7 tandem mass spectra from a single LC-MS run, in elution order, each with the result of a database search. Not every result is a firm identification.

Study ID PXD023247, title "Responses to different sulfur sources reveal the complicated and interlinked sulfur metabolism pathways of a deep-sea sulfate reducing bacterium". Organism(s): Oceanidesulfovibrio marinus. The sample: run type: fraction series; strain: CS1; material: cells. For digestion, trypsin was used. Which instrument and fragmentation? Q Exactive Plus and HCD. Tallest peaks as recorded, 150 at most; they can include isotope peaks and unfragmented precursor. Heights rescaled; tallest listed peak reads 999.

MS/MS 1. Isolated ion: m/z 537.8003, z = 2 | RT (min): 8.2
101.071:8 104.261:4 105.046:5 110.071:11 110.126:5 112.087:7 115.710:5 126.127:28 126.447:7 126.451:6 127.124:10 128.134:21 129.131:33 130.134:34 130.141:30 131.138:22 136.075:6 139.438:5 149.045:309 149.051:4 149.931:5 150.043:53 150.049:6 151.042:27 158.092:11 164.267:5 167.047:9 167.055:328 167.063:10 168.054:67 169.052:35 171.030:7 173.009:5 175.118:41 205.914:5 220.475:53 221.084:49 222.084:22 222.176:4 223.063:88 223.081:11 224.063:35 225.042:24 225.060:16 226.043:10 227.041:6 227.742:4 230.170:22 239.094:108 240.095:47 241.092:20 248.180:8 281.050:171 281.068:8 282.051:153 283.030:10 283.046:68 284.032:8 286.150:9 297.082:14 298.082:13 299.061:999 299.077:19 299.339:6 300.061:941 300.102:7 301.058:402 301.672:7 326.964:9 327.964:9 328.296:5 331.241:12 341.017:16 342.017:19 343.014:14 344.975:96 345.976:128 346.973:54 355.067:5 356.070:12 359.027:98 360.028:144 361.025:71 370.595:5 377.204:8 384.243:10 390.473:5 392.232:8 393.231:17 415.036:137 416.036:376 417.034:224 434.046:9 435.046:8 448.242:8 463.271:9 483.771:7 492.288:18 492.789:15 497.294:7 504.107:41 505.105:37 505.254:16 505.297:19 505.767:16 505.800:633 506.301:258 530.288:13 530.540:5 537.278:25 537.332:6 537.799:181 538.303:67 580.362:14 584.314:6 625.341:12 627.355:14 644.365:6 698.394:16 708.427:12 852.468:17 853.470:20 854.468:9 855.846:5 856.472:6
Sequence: (+229.16)-M(+15.99)AALNPGR
Confidence: tentative, 45%
Close rivals: none found
Measured neutral mass: 1073.586 Da
Peak identities:
m/z 505.80: p-CH4SO²⁺
m/z 506.30: p-CH4SO²⁺ isotope
m/z 537.80: p²⁺
m/z 538.30: p²⁺ isotope
m/z 175.12: y1
m/z 130.13: reporter
m/z 129.13: reporter
m/z 130.14: reporter
m/z 126.13: reporter
m/z 131.14: reporter
m/z 230.17: cleaved tag
m/z 128.13: reporter
m/z 698.39: y7
m/z 627.36: y6
m/z 158.09: y1-NH3
m/z 127.12: reporter
m/z 384.24: b2-CH4SO
m/z 448.24: b2
m/z 377.20: b1
m/z 112.09: Imm-R-NH3

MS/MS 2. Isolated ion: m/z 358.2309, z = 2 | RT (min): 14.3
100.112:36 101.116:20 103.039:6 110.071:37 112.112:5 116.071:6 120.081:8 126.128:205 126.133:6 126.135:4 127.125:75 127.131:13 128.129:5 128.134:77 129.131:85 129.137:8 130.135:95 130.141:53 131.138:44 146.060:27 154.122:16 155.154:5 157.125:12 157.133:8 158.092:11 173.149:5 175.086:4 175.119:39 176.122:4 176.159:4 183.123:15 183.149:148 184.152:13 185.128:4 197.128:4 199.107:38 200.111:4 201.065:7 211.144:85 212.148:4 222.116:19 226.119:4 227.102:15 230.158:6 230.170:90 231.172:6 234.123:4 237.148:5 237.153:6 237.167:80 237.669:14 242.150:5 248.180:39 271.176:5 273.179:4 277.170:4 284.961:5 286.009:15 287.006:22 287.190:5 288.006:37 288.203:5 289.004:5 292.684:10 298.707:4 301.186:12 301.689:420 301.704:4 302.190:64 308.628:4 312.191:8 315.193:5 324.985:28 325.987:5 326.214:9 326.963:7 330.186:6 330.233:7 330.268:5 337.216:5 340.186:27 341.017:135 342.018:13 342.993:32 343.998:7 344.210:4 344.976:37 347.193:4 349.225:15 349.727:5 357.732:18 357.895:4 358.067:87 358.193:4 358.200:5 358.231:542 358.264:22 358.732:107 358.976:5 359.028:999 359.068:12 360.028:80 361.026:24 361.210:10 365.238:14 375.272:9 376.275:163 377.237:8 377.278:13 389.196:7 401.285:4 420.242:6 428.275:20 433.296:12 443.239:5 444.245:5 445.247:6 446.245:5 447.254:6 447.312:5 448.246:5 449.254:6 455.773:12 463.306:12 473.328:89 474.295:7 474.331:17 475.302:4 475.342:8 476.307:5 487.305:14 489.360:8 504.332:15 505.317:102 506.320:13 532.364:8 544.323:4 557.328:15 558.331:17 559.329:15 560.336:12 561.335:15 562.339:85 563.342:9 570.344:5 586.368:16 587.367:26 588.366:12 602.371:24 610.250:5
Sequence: none found
Measured neutral mass: 714.447 Da

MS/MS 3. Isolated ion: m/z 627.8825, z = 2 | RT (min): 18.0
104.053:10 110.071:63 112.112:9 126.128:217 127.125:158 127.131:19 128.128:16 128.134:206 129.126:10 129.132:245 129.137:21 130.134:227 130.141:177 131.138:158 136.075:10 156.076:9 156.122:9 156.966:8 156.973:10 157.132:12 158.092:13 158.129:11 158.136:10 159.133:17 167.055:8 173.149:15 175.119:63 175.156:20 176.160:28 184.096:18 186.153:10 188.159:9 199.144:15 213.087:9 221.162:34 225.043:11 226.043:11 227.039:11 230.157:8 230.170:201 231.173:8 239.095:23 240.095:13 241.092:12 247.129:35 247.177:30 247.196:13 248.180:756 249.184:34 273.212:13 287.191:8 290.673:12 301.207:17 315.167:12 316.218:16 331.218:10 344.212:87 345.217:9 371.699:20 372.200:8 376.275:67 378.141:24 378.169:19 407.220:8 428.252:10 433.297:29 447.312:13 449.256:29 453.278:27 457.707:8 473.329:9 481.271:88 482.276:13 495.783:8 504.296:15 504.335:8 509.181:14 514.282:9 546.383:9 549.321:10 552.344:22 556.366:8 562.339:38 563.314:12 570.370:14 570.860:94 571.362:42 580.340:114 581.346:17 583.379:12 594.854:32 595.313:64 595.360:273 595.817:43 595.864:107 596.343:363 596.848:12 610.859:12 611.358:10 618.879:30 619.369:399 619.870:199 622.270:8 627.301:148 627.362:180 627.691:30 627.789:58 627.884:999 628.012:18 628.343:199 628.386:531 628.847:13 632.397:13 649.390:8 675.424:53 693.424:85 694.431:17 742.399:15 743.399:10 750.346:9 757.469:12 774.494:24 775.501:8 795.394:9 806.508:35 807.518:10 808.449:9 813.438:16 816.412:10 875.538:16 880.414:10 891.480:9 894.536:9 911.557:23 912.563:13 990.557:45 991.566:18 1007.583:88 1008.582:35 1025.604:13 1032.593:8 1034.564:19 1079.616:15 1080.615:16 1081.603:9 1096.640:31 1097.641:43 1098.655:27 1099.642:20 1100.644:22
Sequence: unknown
Measured neutral mass: 1253.750 Da

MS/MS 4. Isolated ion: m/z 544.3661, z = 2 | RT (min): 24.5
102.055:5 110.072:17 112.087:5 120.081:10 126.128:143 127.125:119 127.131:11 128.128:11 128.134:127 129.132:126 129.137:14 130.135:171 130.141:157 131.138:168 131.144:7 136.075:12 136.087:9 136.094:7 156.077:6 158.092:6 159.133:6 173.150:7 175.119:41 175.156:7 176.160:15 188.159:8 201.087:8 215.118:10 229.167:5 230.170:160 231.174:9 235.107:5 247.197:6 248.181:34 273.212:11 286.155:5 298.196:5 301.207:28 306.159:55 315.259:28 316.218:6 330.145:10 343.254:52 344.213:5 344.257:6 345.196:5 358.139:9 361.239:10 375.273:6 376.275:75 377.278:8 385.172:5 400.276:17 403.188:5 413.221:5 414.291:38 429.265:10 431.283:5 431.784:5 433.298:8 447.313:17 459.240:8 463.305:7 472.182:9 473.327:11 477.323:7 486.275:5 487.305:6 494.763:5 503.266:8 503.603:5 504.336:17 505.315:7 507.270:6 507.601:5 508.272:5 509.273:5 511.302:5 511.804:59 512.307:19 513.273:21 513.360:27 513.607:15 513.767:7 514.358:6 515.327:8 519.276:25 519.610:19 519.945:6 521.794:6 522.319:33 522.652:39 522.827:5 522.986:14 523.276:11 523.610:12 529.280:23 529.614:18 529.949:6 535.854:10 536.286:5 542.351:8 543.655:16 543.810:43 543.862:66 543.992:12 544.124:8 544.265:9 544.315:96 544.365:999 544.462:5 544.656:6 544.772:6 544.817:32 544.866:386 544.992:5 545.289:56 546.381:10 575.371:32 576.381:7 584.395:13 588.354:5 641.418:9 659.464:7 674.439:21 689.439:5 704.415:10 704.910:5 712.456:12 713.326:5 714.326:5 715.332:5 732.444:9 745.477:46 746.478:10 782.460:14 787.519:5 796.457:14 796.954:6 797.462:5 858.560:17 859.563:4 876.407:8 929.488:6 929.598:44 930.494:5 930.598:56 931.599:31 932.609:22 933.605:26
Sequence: no confident match
Measured neutral mass: 1086.718 Da

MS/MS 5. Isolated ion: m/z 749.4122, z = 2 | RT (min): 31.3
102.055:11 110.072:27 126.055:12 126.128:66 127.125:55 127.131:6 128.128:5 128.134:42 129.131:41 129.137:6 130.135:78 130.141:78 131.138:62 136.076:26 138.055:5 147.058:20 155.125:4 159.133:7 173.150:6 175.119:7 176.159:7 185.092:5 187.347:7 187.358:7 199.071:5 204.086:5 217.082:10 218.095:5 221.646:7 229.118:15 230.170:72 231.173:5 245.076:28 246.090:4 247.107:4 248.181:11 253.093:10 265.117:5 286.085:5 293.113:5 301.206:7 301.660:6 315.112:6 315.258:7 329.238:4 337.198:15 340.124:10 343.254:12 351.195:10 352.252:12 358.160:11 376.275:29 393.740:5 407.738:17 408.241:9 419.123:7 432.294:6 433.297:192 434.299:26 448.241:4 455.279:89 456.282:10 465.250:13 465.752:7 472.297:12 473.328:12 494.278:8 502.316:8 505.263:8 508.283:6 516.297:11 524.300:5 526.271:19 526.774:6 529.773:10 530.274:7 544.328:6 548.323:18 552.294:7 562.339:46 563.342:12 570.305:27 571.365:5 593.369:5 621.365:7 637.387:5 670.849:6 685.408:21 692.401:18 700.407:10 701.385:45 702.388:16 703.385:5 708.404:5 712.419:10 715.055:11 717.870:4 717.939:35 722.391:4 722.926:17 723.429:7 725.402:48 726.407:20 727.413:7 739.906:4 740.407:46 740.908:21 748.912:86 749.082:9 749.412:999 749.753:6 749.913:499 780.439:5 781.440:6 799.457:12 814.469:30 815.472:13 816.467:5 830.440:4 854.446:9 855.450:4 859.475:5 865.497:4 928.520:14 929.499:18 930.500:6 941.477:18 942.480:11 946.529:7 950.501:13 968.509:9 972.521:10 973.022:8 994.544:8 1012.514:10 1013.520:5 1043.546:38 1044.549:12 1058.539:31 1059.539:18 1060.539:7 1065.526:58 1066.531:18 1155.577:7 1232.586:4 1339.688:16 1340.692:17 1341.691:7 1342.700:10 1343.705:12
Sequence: no reliable match
Measured neutral mass: 1496.810 Da

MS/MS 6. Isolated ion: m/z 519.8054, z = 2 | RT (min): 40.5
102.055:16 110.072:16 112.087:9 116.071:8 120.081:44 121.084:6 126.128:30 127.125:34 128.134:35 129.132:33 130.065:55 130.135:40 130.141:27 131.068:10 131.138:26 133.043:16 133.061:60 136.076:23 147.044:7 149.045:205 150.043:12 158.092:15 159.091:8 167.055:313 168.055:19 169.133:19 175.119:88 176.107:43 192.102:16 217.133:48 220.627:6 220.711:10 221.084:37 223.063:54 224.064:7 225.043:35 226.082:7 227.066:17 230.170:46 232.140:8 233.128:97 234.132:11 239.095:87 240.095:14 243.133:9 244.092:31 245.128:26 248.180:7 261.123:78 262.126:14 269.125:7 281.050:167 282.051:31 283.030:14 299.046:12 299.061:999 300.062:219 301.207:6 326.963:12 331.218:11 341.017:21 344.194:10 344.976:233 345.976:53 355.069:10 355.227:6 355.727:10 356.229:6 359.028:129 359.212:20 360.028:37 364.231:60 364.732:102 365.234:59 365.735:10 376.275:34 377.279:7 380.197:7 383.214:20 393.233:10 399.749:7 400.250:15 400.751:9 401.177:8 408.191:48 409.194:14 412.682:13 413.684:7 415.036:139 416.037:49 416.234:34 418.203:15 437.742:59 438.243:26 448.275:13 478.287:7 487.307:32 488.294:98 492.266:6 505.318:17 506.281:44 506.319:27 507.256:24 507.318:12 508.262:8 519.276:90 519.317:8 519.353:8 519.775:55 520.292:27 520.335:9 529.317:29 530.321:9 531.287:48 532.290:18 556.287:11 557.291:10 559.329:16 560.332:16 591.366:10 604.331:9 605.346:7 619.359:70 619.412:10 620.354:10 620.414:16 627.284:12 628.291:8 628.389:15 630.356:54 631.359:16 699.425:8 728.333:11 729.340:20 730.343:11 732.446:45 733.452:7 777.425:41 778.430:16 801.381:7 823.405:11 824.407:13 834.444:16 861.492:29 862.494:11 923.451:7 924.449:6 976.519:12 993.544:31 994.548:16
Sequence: unidentified
Measured neutral mass: 1037.596 Da

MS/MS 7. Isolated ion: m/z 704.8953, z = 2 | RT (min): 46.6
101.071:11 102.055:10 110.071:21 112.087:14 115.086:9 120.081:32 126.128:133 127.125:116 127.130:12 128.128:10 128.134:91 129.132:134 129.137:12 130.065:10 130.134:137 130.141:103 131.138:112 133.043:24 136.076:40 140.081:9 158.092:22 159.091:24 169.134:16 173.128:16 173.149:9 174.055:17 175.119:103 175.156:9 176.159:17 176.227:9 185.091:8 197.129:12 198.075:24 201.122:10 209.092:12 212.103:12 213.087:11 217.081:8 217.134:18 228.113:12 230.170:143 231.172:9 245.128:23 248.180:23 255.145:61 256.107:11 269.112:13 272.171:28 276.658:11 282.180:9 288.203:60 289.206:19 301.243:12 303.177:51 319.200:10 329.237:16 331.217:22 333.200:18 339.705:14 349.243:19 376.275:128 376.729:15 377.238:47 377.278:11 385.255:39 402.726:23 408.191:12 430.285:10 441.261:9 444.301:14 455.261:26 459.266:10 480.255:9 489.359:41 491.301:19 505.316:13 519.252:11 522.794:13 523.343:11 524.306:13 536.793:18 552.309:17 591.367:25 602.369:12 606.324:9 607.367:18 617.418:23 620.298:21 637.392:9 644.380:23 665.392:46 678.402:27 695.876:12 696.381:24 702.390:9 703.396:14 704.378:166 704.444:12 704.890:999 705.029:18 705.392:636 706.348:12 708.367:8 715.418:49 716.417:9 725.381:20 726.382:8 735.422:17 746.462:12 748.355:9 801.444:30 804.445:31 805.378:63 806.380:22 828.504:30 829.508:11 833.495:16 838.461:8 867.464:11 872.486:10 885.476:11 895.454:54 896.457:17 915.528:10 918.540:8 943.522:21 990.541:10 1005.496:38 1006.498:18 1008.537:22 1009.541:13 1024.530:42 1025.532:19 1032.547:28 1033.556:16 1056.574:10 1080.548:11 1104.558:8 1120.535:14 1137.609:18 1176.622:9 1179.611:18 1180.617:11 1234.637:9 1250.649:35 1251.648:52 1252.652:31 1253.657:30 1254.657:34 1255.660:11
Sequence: (+229.16)-FFSNIGELPR
Confidence: leaning, 80%
Close rivals: none found
Measured neutral mass: 1407.776 Da
Peak identities:
m/z 704.89: p²⁺
m/z 705.39: p²⁺ isotope
m/z 230.17: cleaved tag
m/z 130.13: reporter
m/z 129.13: reporter
m/z 126.13: reporter
m/z 127.13: reporter
m/z 131.14: reporter
m/z 175.12: y1
m/z 130.14: reporter
m/z 128.13: reporter
m/z 255.15: y2-NH3
m/z 377.24: b1
m/z 1024.53: b7
m/z 385.26: y3
m/z 120.08: Imm-F
m/z 272.17: y2
m/z 1032.55: y9
m/z 696.38: p-NH3²⁺
m/z 158.09: y1-NH3
m/z 725.38: b4
m/z 1025.53: b7 isotope
m/z 349.24: a1
m/z 1137.61: b8
m/z 1033.56: y9 isotope
m/z 112.09: Imm-R-NH3
m/z 524.31: b2
m/z 129.14: reporter
m/z 127.13: reporter
m/z 867.46: y8-H2O
m/z 885.48: y8
m/z 102.06: Imm-E
m/z 128.13: reporter
m/z 231.17: cleaved tag isotope
m/z 838.46: b5
m/z 726.38: b4 isotope